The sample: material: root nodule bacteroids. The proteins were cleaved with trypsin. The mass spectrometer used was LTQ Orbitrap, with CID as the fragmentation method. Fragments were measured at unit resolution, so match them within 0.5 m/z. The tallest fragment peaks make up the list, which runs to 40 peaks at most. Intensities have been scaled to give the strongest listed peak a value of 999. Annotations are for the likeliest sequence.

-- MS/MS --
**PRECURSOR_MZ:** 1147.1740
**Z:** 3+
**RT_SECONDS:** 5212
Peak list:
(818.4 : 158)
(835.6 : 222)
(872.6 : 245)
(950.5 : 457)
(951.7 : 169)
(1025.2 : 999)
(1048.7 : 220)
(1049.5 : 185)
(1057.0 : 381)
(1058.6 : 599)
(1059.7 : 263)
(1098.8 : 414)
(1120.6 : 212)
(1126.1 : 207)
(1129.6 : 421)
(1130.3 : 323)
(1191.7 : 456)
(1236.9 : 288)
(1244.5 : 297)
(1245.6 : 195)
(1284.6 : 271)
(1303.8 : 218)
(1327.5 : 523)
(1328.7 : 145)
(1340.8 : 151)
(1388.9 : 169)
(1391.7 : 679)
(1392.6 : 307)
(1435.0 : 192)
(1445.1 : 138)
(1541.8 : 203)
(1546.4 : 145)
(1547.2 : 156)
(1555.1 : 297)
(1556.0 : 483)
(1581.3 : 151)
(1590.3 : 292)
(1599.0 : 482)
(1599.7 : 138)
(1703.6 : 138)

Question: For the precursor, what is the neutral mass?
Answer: Evaluating 3 × (m/z − 1.00728) gives 3438.500 Da.

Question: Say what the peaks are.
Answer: b(14) 2+ or y(7)-NH3 818.4, y(7) 835.6, b(8) 872.6, y(8) 950.5, y(8) 13C 951.7, y(17) 2+ 1025.2, b(18) 2+ 1057.0, b(9) 1058.6, b(9) 13C 1059.7, y(18) 2+ 1098.8, b(10) 1129.6, y(20) 2+ 1191.7, b(21)-H2O 2+ or b(21)-NH3 2+ 1236.9, b(11) 1244.5, y(21) 2+ 1284.6, y(11) 1327.5, y(11) 13C 1328.7, b(24) 2+ 1388.9, b(12) 1391.7, b(12) 13C 1392.6, b(26)-H2O 2+ 1546.4, b(26) 2+ 1555.1, b(27) 2+ 1599.0, y(14) 1703.6

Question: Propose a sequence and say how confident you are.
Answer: NANSTDRLWADM[+15.9949]PFTDNFYDVDGNFWSPK
Confidence: 0.99

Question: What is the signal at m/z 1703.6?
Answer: The peak at m/z 1703.6 comes from y(14), that is, the last 14 residues (DNFYDVDGNFWSPK), charge 1+.

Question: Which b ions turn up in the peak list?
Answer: b8, b9, b10, b11, b12, b18, b24, b26 and b27.